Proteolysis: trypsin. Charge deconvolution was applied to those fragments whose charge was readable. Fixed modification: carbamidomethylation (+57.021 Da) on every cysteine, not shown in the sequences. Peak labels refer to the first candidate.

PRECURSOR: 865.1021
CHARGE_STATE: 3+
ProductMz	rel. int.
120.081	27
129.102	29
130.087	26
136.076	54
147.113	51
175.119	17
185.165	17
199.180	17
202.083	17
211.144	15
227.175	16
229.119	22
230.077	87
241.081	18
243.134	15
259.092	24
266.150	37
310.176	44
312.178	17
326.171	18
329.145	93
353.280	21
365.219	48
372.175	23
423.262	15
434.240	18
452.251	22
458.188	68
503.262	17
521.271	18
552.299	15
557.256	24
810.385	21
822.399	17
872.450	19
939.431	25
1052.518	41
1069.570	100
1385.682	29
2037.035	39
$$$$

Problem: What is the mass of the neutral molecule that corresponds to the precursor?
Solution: From (m/z − 1.00728) × 3 we get 2592.284 Da.

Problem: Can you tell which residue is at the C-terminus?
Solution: Lysine (K).

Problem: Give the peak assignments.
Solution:
147.113 y1 +K
310.176 y2 +Y
423.262 y3 +L
552.299 y4 +E
810.385 y6 +EE
939.431 y7 +E
1052.518 y8 +L
1385.682 y11 +GYL
2037.035 y18
230.077 b2 +ND
329.145 b3 +V
458.188 b4 +E
557.256 b5 +V
822.399 b8 +PPA
129.102 y1-H2O
130.087 y1-NH3
202.083 a2
199.180 LL-CO internal
227.175 LL internal
229.119 VE internal
241.081 EE-H2O internal
243.134 LE internal
259.092 EE internal
266.150 PPA internal
326.171 EVP internal
365.219 VPPA internal
372.175 LEE internal
452.251 PPAVS internal
136.076 imm. Y

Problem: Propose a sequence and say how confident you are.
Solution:
  NDVEVPPAVSSLGYLLEEEELYK (confidence 99%)